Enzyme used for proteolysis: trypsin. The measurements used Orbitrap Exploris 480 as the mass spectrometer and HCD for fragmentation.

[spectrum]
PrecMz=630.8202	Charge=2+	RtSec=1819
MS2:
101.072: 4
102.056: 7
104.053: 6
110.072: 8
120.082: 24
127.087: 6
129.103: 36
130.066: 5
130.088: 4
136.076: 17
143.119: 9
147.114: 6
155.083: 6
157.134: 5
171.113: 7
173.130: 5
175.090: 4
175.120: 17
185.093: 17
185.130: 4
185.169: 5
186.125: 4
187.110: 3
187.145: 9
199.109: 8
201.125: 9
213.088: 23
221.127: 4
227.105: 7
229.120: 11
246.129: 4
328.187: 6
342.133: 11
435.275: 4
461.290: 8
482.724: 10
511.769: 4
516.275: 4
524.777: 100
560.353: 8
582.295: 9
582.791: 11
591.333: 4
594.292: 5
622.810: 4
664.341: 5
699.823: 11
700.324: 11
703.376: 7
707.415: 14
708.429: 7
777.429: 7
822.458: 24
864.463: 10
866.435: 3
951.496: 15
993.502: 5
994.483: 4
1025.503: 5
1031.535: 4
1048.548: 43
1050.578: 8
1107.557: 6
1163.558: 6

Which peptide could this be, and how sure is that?
PDPEDFVTGKR [99%]

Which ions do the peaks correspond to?
102.056 imm. E | 120.082 imm. F | 173.130 VT-CO internal | 175.120 y1 | 185.093 a2 | 186.125 GK internal | 199.109 PE-CO internal | 201.125 VT internal | 213.088 b2 | 227.105 PE internal | 342.133 DPE internal | 461.290 y4 | 524.777 y9++ | 560.353 y5 | 582.295 y10++ | 582.791 y10++ isotope | 707.415 y6 | 822.458 y7 | 951.496 y8 | 1031.535 y9-NH3 | 1048.548 y9

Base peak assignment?
The peak at m/z 524.777 is the ion y9++, which here means the last 9 residues (PEDFVTGKR), charge 2+.

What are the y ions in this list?
y1, y4, y5, y6, y7, y8, y9 and y10.